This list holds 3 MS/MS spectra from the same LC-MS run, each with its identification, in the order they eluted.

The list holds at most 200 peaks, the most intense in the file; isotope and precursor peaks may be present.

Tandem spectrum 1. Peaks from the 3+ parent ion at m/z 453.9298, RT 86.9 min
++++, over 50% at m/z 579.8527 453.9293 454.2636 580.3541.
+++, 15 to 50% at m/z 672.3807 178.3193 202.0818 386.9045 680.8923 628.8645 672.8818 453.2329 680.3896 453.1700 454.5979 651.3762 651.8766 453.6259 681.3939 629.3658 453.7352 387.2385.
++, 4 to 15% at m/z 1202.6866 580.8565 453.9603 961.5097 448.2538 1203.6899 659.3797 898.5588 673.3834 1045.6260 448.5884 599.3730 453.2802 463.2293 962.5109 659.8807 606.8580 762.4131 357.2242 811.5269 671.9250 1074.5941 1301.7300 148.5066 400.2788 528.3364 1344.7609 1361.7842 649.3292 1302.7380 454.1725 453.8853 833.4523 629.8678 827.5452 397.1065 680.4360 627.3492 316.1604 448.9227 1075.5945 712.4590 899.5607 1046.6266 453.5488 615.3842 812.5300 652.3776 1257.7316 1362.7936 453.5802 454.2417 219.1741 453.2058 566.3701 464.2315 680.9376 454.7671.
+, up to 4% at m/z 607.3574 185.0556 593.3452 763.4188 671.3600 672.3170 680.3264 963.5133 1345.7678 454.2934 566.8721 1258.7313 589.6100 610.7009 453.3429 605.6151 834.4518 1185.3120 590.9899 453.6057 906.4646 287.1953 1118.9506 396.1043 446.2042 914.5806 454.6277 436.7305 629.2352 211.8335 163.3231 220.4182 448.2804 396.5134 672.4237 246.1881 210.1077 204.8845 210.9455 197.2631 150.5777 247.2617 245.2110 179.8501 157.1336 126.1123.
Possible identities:
1. SNPFSVLAQLKR, probability 0.99
Precursor error: +0.4 ppm; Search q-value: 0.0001
Labelled peaks: y7 at 827.5452, y8 at 914.5806, y10++ at 579.8527, y10+++ at 386.9045, z2 at 287.1953, z3 at 400.2788, z4 at 528.3364, z5 at 599.3730, z6 at 712.4590, z7 at 811.5269, z8 at 898.5588, z9 at 1045.6260, z11++ at 628.8645, b2 at 202.0818, b4 at 446.2042, c3 at 316.1604, c4 at 463.2293, c6 at 649.3292, c7 at 762.4131, c8 at 833.4523, c9 at 961.5097, c10 at 1074.5941, c11 at 1202.6866, z7+H at 812.5300, z8+H at 899.5607, z11+H at 1257.7316, b2-NH3 at 185.0556, p-NH3+++ at 448.2538, p+++ at 453.9293, p++ at 680.3896, y10+++ isotope at 387.2385, p-NH3+++ isotope at 448.5884, p-NH3+++ 2nd isotope at 448.9227, c4 isotope at 464.2315, y10++ isotope at 580.3541, y10++ 2nd isotope at 580.8565, z11++ isotope at 629.3658, z11++ 2nd isotope at 629.8678, p++ isotope at 680.8923, p++ 2nd isotope at 681.3939, c7 isotope at 763.4188, c8 isotope at 834.4518, c9 isotope at 962.5109, c9 2nd isotope at 963.5133, z9 isotope at 1046.6266, c10 isotope at 1075.5945, c11 isotope at 1203.6899, z11+H isotope at 1258.7313

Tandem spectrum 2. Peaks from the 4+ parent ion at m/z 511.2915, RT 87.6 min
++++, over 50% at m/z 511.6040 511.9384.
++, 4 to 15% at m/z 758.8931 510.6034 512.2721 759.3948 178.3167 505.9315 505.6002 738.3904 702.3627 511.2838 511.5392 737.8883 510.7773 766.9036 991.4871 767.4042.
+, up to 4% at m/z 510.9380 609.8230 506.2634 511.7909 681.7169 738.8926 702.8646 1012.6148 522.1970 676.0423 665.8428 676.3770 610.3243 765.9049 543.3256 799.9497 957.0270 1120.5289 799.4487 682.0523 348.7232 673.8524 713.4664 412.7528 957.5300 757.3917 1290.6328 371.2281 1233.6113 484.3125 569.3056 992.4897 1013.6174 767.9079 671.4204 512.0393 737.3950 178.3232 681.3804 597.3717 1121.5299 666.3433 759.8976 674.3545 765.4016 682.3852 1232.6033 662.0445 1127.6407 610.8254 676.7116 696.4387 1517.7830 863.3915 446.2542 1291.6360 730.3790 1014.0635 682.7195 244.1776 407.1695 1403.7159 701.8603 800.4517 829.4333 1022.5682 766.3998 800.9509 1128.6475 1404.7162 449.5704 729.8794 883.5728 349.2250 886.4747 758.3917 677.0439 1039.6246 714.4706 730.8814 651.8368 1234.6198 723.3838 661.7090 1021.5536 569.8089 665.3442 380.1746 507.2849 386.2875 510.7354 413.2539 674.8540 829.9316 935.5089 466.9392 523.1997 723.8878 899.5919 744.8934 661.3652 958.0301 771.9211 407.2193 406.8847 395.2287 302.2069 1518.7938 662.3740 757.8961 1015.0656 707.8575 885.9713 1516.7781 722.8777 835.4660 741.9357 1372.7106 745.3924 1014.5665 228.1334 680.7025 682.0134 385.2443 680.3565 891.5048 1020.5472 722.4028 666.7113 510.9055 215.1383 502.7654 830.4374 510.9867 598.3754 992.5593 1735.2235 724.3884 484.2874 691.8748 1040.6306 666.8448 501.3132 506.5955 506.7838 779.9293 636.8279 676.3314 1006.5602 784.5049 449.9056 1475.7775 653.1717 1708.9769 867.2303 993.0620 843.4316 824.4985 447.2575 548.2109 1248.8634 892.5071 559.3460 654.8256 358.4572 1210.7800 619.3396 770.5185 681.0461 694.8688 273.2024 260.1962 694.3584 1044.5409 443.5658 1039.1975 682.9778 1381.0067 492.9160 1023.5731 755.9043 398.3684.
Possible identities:
1. RVLDIVQPTDKTVDALMK, probability 0.90
Precursor error: +6.2 ppm; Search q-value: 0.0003
Labelled peaks: y11++ at 609.8230, y11+++ at 406.8847, y12+++ at 449.5704, y13++ at 723.3838, y14++ at 779.9293, z4 at 446.2542, z9++ at 502.7654, z14++ at 771.9211, z15++ at 829.4333, z16++ at 885.9713, z17++ at 935.5089, b4 at 484.2874, b5 at 597.3717, b6 at 696.4387, b6++ at 348.7232, b7 at 824.4985, b7++ at 412.7528, c2 at 273.2024, c3 at 386.2875, c4 at 501.3132, c6 at 713.4664, c9 at 1039.6246, c13++ at 741.9357, c14++ at 799.4487, c16++ at 891.5048, c17++ at 957.0270, p-H2O++++ at 506.7838, p+++ at 681.3804, b6++ isotope at 349.2250, y11+++ isotope at 407.2193, b7++ isotope at 413.2539, z4 isotope at 447.2575, y12+++ isotope at 449.9056, b5 isotope at 598.3754, y11++ isotope at 610.3243, y11++ 2nd isotope at 610.8254, c6 isotope at 714.4706, y13++ isotope at 723.8878, y13++ 2nd isotope at 724.3884, c14++ isotope at 799.9497, c14++ 2nd isotope at 800.4517, c14++ 3rd isotope at 800.9509, z15++ isotope at 829.9316, z15++ 2nd isotope at 830.4374, z16++ isotope at 886.4747, c17++ isotope at 957.5300, c17++ 2nd isotope at 958.0301, c9 isotope at 1040.6306

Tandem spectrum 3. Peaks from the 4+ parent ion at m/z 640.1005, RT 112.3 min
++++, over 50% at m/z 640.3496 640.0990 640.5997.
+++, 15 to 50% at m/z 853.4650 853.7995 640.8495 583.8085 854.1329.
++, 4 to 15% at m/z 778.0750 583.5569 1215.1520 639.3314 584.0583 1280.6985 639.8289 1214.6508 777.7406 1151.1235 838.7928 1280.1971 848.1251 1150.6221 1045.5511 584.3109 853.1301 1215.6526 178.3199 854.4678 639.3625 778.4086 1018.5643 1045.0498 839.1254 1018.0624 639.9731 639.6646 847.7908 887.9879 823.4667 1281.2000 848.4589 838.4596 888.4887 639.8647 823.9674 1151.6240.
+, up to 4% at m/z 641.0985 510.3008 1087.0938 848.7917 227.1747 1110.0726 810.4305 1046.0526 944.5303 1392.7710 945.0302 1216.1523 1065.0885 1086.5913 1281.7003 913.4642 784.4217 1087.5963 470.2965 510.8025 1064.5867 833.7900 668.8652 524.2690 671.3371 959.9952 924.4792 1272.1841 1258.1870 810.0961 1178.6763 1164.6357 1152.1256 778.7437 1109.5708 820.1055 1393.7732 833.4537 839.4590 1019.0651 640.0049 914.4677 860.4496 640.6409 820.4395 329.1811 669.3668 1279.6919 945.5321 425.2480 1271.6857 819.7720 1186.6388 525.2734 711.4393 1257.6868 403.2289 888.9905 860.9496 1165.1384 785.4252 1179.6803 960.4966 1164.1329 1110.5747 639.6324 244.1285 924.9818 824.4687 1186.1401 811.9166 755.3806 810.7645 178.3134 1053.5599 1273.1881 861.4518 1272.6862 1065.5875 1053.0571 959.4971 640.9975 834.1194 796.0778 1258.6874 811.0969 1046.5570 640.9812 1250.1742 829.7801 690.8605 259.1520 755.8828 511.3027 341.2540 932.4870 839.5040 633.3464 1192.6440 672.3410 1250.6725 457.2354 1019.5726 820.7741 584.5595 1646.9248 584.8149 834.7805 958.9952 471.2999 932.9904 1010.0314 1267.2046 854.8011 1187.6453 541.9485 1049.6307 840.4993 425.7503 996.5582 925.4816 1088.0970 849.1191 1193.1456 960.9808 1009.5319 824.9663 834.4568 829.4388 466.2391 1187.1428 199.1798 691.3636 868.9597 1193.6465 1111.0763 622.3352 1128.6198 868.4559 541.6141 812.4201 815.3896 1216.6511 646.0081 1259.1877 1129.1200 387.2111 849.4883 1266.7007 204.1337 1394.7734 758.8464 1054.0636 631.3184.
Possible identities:
1. LLPEAVAQLPEDVRPEIFHQAGK, probability 0.99
Precursor error: +1.1 ppm; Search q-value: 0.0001
Labelled peaks: y2 at 204.1337, y4 at 403.2289, y11 at 1281.7003, y14++ at 811.9166, y14+++ at 541.6141, y15++ at 868.4559, y16++ at 932.4870, y19++ at 1053.0571, y21+++ at 777.7406, y21++++ at 583.5569, z3 at 259.1520, z4 at 387.2111, z5 at 524.2690, z6 at 671.3371, z7 at 784.4217, z8 at 913.4642, z8++ at 457.2354, z10++ at 583.8085, z11++ at 633.3464, z12++ at 690.8605, z13++ at 755.3806, z15++ at 860.4496, z16++ at 924.4792, z17++ at 959.9952, z19++ at 1045.0498, z20++ at 1109.5708, b2 at 227.1747, c3 at 341.2540, c4 at 470.2965, c7 at 711.4393, c10 at 1049.6307, c11 at 1178.6763, c13 at 1392.7710, c15++ at 823.4667, c16++ at 887.9879, c17++ at 944.5303, c18++ at 1018.0624, c19++ at 1086.5913, c20++ at 1150.6221, c21++ at 1186.1401, c22++ at 1214.6508, c22+++ at 810.0961, y10-H2O at 1164.6357, y17-H2O++ at 958.9952, y17-NH3++ at 959.4971, z5+H at 525.2734, z6+H at 672.3410, z7+H at 785.4252, z8+H at 914.4677, z11+H at 1266.7007, a2 at 199.1798, p++++ at 640.0990, p+++ at 853.1301, c4 isotope at 471.2999, y14+++ isotope at 541.9485, z10++ isotope at 584.3109, z10++ 2nd isotope at 584.8149, p++++ isotope at 640.3496, p++++ 2nd isotope at 640.5997, p++++ 3rd isotope at 640.8495, z12++ isotope at 691.3636, z13++ isotope at 755.8828, y21+++ isotope at 778.0750, y21+++ 2nd isotope at 778.4086, y21+++ 3rd isotope at 778.7437, c22+++ isotope at 810.4305, c22+++ 2nd isotope at 810.7645, c22+++ 3rd isotope at 811.0969, y14++ isotope at 812.4201, c15++ isotope at 823.9674, c15++ 2nd isotope at 824.4687, c15++ 3rd isotope at 824.9663, z15++ isotope at 860.9496, z15++ 2nd isotope at 861.4518, y15++ isotope at 868.9597, c16++ isotope at 888.4887, c16++ 2nd isotope at 888.9905, z16++ isotope at 924.9818, z16++ 2nd isotope at 925.4816, y16++ isotope at 932.9904, c17++ isotope at 945.0302, c17++ 2nd isotope at 945.5321, z17++ isotope at 960.4966, c18++ isotope at 1018.5643, c18++ 2nd isotope at 1019.0651, c18++ 3rd isotope at 1019.5726, z19++ isotope at 1045.5511, z19++ 2nd isotope at 1046.0526, z19++ 3rd isotope at 1046.5570, y19++ isotope at 1053.5599, y19++ 2nd isotope at 1054.0636, c19++ isotope at 1087.0938, c19++ 2nd isotope at 1087.5963, c19++ 3rd isotope at 1088.0970, z20++ isotope at 1110.0726, z20++ 2nd isotope at 1110.5747, z20++ 3rd isotope at 1111.0763, c20++ isotope at 1151.1235, c20++ 2nd isotope at 1151.6240, c20++ 3rd isotope at 1152.1256, c11 isotope at 1179.6803, c21++ isotope at 1186.6388, c21++ 2nd isotope at 1187.1428, c21++ 3rd isotope at 1187.6453, c22++ isotope at 1215.1520, c22++ 2nd isotope at 1215.6526, c22++ 3rd isotope at 1216.1523, c13 isotope at 1393.7732, c13 2nd isotope at 1394.7734

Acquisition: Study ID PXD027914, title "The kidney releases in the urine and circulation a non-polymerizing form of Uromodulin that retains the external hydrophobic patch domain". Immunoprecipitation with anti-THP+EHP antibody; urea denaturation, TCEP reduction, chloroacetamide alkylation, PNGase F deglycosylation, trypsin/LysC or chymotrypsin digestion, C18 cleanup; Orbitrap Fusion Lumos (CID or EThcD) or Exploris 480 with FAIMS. Sample details: organism: Homo sapiens; method: Orbitrap Fusion Lumos, trypsin digest, EThcD. Enzyme: trypsin. Fragmentation was done with EThcD.